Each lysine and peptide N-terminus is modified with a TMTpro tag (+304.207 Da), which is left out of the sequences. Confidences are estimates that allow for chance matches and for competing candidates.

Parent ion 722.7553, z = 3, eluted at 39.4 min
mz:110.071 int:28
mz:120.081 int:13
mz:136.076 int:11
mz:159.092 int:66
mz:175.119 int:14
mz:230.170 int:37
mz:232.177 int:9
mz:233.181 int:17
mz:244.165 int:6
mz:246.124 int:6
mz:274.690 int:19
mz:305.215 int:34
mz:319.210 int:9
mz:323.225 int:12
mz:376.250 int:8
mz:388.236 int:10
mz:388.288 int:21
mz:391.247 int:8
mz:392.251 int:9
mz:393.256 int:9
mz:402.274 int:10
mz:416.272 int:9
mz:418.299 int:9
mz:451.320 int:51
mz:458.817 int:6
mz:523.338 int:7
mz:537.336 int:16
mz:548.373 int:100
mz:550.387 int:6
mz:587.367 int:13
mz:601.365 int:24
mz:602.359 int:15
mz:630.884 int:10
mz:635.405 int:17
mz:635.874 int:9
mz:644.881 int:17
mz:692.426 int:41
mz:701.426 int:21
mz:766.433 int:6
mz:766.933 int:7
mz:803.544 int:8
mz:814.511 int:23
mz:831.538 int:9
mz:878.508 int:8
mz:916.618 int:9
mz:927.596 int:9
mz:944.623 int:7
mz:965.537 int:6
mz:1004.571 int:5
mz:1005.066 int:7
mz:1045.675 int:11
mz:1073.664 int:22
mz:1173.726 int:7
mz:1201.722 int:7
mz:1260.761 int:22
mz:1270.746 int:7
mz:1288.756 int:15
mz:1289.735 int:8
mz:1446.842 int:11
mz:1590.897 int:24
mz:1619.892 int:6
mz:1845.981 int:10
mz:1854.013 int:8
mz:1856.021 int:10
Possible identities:
#1 GRTVIIEQSWGSPK - 0.99
Monoisotopic mass: 2165.2454 Da
Mass error: -0.6 ppm
Backbone bonds with an ion: 9 of 13
From protein: 60 kDa heat shock protein, mitochondrial (HSPD1, P10809)
Location: 59-72
Taxon: Homo sapiens
Neutral mass: 2165.244 Da
Order not fixed by the main ion series: G1-I5
What each peak is:
immonium W 159.092
y2^2 274.690
whole tag 305.215
b5^2 416.272
y1 451.320
b7^2 537.336
y2 548.373
b8^2 601.365
b3-17 602.359
y3 635.405
b9-18^2 635.874
b9^2 644.881
y4 692.426
b4-17 701.426
b11^2 766.433
b11^2 M+1 766.933
a5 803.544
b5-17 814.511
b5 831.538
y5 878.508
b6-17 927.596
b6 944.623
y6 965.537
a7 1045.675
b7 1073.664
a8 1173.726
b8 1201.722
a9 1260.761
b9-18 1270.746
b9 1288.756

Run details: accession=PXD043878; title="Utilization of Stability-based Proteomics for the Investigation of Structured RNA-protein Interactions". Source species: Homo sapiens. Conditions of this sample: strain: LNCaP; material: nuclear lysate. The protease used was trypsin. Mass spectrometer: Orbitrap Exploris 480. Fragmentation method: HCD.